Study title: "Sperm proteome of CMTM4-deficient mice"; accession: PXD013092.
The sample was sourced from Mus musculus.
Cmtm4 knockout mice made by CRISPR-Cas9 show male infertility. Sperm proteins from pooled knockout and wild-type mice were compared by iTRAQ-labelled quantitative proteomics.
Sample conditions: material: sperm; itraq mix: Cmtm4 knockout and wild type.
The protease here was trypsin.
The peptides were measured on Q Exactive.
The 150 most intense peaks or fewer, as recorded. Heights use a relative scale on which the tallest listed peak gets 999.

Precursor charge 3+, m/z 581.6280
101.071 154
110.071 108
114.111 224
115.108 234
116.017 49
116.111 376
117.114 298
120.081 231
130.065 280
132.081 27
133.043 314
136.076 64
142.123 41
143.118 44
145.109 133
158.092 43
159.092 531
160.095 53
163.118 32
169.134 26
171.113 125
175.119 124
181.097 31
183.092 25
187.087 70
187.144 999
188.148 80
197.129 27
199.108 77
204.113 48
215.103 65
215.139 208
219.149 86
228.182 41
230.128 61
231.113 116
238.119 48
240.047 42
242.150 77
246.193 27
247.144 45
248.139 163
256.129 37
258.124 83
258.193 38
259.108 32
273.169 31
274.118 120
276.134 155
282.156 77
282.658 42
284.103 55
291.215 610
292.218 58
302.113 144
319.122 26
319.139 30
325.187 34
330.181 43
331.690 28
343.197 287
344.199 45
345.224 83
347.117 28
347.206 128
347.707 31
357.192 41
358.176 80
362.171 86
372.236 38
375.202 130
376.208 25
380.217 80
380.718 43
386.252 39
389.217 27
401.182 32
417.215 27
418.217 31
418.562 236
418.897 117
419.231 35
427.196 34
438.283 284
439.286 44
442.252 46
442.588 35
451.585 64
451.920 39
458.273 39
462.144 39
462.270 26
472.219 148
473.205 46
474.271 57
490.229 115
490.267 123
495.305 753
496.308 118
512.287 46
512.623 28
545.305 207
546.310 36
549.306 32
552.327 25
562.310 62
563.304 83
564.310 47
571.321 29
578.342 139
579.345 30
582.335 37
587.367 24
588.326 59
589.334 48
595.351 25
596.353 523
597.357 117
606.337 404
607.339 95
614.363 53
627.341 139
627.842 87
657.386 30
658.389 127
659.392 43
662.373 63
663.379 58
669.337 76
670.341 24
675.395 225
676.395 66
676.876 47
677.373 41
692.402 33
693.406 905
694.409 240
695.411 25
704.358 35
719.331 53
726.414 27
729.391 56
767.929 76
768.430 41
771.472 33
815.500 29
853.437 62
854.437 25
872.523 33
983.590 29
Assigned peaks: 291.215 = y1; 438.283 = y2; 495.305 = y3; 596.353 = y4; 693.406 = y5; 347.206 = y5++; 853.437 = y6; 215.139 = b2; 343.197 = b3; 490.267 = b4; 704.358 = b6; 578.342 = y4-H2O; 675.395 = y5-H2O; 418.217 = y6-H2O++; 197.129 = b2-H2O; 325.187 = b3-H2O; 571.321 = b5-H2O; 187.144 = a2; 462.270 = a4; 171.113 = int PT-CO; 181.097 = int PT-H2O; 199.108 = int PT; 215.103 = int VD; 219.149 = int FV-CO; 238.119 = int PTG-H2O; 242.150 = int IQ; 247.144 = int FV; 248.139 = int QF-CO; 256.129 = int PTG; 274.118 = int DW-CO; 276.134 = int QF; 302.113 = int DW; 319.122 = int WC(cam)-CO; 347.117 = int WC(cam); 362.171 = int FVD; 375.202 = int QFV; 389.217 = int IQF; 401.182 = int VDW; 462.144 = int DWC(cam); 490.229 = int QFVD; 101.071 = immonium Q; 120.081 = immonium F; 133.043 = immonium C(cam); 159.092 = immonium W; 145.109 = whole tag; 114.111 = reporter; 115.108 = reporter; 116.111 = reporter; 117.114 = reporter; 160.095 = immonium W isotope; 188.148 = a2 isotope; 292.218 = y1 isotope; 344.199 = b3 isotope; 347.707 = y5++ isotope; 376.208 = int QFV isotope; 439.286 = y2 isotope; 496.308 = y3 isotope; 579.345 = y4-H2O isotope; 597.357 = y4 isotope; 676.395 = y5-H2O isotope; 694.409 = y5 isotope; 695.411 = y5 2nd isotope; 854.437 = y6 isotope
Potential peptides:
1) TIQFVDWC(cam)PTGFK(itraq4), 0.99
Mods: carbamidomethylation on C8 and an iTRAQ 4-plex tag on K13 | Chemical formula: C79[13C]3H119N18[15N]O21S | Theoretical neutral mass: 1741.8620 Da | Error: +0.1 ppm | Bonds covered: 10 of 12